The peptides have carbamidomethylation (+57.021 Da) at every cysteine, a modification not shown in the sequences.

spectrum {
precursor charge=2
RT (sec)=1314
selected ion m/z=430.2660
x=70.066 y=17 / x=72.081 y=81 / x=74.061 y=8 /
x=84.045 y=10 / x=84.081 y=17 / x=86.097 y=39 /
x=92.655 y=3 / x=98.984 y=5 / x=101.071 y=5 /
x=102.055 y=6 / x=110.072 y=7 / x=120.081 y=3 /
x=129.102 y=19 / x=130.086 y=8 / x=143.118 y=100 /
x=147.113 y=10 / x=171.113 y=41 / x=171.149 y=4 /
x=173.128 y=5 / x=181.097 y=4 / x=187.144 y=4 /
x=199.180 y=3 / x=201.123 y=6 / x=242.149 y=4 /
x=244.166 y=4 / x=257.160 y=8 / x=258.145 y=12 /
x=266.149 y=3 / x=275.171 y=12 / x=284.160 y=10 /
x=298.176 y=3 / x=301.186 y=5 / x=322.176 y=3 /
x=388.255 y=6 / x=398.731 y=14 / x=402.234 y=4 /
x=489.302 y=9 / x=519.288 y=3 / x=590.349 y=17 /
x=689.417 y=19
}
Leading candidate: AVVTTIQK
Confidence in the match: very strong
Modifications: none; Error: -0.0 ppm; Intensity explained: 80%; Cleavages seen: 6 of 7; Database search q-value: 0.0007; Source protein: Keratin 97 (LOC115578798, A0A671TRP5); Residues: 380-387; Protein's organism: Sparus aurata; Neutral mass: 858.517 Da
Labelled peaks:
Imm-V 72.081
Imm-T 74.061
Imm-Q-NH3 84.045
Imm-K-NH3 84.081
Imm-L/I 86.097
Imm-Q 101.071
y1-H2O 129.102
y1-NH3 130.086
a2 143.118
y1 147.113
b2 171.113
int. VT-CO 173.128
int. VT 201.123
int. IQ 242.149
y2-H2O 257.160
y2-NH3 258.145
y2 275.171
y3 388.255
y4 489.302
y5 590.349
y6 689.417

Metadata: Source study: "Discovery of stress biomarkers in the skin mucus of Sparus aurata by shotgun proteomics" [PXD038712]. The analysed material came from Sparus aurata. The sample: material: skin mucus; treatment: hypoxia. The protein sample was treated with trypsin for digestion. Spectrometer: Q Exactive.